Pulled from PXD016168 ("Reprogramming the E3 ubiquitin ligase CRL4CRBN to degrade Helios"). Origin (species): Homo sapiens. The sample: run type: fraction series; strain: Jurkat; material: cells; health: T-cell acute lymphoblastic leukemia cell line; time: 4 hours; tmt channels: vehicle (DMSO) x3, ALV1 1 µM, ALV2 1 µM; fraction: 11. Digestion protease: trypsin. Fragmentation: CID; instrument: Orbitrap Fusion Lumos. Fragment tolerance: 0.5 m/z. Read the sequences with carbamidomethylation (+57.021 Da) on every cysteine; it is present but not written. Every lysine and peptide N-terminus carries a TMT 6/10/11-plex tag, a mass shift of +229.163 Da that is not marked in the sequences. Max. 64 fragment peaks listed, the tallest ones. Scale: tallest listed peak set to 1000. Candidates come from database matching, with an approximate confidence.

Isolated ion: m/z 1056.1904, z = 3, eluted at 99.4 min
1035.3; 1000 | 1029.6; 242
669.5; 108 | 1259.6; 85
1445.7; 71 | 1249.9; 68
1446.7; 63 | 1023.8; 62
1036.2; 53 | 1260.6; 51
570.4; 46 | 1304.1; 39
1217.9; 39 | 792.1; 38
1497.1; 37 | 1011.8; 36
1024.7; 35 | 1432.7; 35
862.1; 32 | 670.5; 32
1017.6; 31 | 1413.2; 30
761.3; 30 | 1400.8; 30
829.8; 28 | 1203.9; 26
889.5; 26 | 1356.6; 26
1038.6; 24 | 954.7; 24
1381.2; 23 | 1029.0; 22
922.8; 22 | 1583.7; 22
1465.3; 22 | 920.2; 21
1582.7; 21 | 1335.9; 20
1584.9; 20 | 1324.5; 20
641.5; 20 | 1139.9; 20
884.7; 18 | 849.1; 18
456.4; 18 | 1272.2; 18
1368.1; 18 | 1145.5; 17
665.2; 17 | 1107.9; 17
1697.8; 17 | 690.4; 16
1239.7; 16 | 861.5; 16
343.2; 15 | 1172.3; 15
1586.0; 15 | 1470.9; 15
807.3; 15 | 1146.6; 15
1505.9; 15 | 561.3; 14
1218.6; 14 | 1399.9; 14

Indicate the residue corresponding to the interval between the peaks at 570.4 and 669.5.
A residue mass of 99.1, that of valine (V), matches the observed gap of 99.1.

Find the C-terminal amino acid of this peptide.
R, arginine.

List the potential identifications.
ILNVPM(+15.99)SSQLAANHWNQQQAEQEER
Confidence: 99%

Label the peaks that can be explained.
[(561.3, "y4"), (690.4, "y5"), (761.3, "y6"), (889.5, "y7"), (1017.6, "y8"), (1145.5, "y9"), (1259.6, "y10"), (1445.7, "y11"), (1582.7, "y12"), (792.1, "y12 2+"), (920.2, "y15 2+"), (456.4, "b2"), (570.4, "b3"), (669.5, "b4"), (1470.9, "b12"), (1584.9, "b13"), (954.7, "b15 2+"), (1011.8, "b16 2+"), (1203.9, "b19 2+"), (641.5, "a4"), (670.5, "b4 iso1"), (1146.6, "y9 iso1"), (1260.6, "y10 iso1"), (1446.7, "y11 iso1"), (1583.7, "y12 iso1"), (1586.0, "b13 iso1")]

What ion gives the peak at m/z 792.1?
m/z: 792.1 | Ion: y12 2+ | Description: the last 12 residues (HWNQQQAEQEER), charge 2+

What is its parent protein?
Regulator of nonsense transcripts 2 (UPF2, Q9HAU5), residues 1185 to 1209.